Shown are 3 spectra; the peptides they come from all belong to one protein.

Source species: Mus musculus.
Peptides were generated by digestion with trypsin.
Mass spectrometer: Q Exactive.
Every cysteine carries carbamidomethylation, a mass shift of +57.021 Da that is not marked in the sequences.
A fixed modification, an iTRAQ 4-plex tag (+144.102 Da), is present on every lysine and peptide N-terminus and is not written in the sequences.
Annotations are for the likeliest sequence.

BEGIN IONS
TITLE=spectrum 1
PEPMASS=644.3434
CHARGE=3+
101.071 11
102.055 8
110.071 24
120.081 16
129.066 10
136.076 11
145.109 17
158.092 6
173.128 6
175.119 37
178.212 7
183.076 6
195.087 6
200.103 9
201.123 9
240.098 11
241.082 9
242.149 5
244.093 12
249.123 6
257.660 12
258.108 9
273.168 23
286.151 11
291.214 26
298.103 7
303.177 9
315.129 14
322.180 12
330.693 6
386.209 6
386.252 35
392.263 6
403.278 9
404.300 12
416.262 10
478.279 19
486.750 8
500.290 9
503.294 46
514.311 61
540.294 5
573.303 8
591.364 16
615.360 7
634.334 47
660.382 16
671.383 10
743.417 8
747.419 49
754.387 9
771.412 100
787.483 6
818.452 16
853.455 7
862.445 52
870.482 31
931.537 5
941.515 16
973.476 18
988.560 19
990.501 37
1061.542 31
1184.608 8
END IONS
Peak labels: 175.12 = y1 +R | 303.18 = y2 +Q | 416.26 = y3 +L | 503.29 = y4 +S | 634.33 = y5 +M | 747.42 = y6 +L | 862.45 = y7 +D | 990.50 = y8 +Q | 1061.54 = y9 +A | 273.17 = b1 +Q | 386.25 = b2 +L | 514.31 = b3 +Q | 771.41 = b5 +EQ | 870.48 = b6 +V | 941.52 = b7 +A | 1184.61 = b9 +QD | 158.09 = y1-17 | 286.15 = y2-17 | 973.48 = y8-17 | 486.75 = y8-18(2+) | 754.39 = b5-17 | 853.46 = b6-17 | 743.42 = a5 | 173.13 = int. SL-28 | 200.10 = int. AQ | 201.12 = int. SL | 240.10 = int. QE-18 | 242.15 = int. LQ | 244.09 = int. QD | 258.11 = int. QE | 315.13 = int. AQD | 101.07 = Imm-Q | 102.06 = Imm-E | 145.11 = intact tag
Candidates:
- QLQEQVAQDLMSLQR (firm)

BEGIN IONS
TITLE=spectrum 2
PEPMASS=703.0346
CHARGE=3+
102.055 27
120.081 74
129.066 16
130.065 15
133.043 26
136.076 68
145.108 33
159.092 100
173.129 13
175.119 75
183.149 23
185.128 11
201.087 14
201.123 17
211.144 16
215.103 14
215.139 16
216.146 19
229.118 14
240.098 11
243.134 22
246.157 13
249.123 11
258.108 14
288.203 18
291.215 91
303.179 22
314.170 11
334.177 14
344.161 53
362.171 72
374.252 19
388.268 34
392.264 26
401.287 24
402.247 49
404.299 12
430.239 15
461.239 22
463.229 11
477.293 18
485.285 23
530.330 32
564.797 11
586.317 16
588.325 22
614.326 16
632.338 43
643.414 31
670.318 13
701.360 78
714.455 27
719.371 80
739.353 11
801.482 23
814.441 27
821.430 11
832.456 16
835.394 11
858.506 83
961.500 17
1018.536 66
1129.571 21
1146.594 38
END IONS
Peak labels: 175.12 = y1 +R | 288.20 = y2 +L | 401.29 = y3 +L | 530.33 = y4 +E | 643.41 = y5 +L | 714.46 = y6 +A | 801.48 = y7 +S | 858.51 = y8 +G | 1018.54 = y9 +C | 1146.59 = y10 +Q | 216.15 = b1 +A | 303.18 = b2 +S | 402.25 = b3 +V | 632.34 = b5 +TE | 719.37 = b6 +S | 832.46 = b7 +L | 961.50 = b8 +E | 1129.57 = y10-17 | 564.80 = y10-18(2+) | 485.29 = b4-18 | 614.33 = b5-18 | 701.36 = b6-18 | 814.44 = b7-18 | 374.25 = a3 | 173.13 = int. VT-28 | 185.13 = int. AL | 201.12 = int. VT | 215.14 = int. LE-28 | 240.10 = int. EQ-18 | 243.13 = int. LE | 258.11 = int. EQ | 314.17 = int. ALE | 102.06 = Imm-E | 133.04 = Imm-C(cam) | 145.11 = intact tag
Candidates:
- ASVTESLEQCGSALELLR (firm)

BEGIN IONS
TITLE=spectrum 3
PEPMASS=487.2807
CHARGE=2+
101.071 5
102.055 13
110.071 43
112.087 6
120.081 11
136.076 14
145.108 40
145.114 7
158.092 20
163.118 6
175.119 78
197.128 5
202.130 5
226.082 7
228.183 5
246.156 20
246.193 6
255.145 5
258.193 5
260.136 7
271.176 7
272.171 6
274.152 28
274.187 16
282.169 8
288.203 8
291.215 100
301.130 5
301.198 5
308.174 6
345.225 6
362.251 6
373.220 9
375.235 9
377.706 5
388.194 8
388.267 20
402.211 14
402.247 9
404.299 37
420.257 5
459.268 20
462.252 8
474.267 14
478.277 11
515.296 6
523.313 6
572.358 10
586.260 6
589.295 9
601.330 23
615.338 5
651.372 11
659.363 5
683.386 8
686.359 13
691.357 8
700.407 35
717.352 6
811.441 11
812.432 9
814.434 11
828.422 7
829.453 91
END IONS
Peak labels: 175.12 = y1 +R | 288.20 = y2 +L | 402.25 = y3 +N | 459.27 = y4 +G | 572.36 = y5 +L | 700.41 = y6 +Q | 274.15 = b1 +E | 402.21 = b2 +Q | 515.30 = b3 +L | 686.36 = b5 +GN | 158.09 = y1-17 | 271.18 = y2-17 | 683.39 = y6-17 | 246.16 = a1 | 478.28 = p-18(2+) | 101.07 = Imm-Q | 102.06 = Imm-E | 112.09 = Imm-R-17 | 145.11 = intact tag
Candidates:
- EQLGNLR (firm)

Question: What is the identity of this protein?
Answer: Nesprin-2 (Syne2, Q6ZWQ0).